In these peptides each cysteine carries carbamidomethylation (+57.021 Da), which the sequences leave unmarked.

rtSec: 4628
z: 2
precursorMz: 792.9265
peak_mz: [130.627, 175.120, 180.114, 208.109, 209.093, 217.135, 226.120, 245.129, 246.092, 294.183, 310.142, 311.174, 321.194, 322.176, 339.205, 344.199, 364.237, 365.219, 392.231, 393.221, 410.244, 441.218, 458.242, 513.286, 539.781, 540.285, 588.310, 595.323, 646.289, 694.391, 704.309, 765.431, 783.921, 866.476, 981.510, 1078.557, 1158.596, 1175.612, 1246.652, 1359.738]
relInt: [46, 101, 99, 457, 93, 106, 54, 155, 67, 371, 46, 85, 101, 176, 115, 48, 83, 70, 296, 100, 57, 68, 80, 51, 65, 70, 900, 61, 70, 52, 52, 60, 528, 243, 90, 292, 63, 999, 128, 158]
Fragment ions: 1175.612: y11; 588.310: y11²⁺; 783.921: precursor-H2O²⁺; 208.109: b2-H2O; 392.231: b4-H2O; 1078.557: y10; 866.476: y8; 322.176: b3-NH3; 1359.738: y13; 1246.652: y12; 339.205: b3; 175.120: y1; 321.194: b3-H2O; 393.221: b4-NH3; 209.093: b2-NH3; 981.510: y9; 540.285: y10²⁺ M+1; 539.781: y10²⁺; 1158.596: y11-NH3; 595.323: y5; 765.431: y7; 410.244: b4; 226.120: b2; 694.391: y6; 310.142: PPD internal
Top candidate: QPLAPPDTAVSYVAR (prob. 0.99)
Chemical formula: C71H113N19O22
Error: +4.8 ppm
Share of listed intensity explained: 79%
Backbone bonds with an ion: 10 of 14
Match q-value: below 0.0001
Organism: Candida albicans

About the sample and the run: The biological source of the sample is Candida albicans. Sample conditions: material: isolated mitochondria; extract: FASP trypsin digest. The peptides result from digestion with trypsin. How were the spectra acquired? On LTQ Orbitrap Elite, using HCD.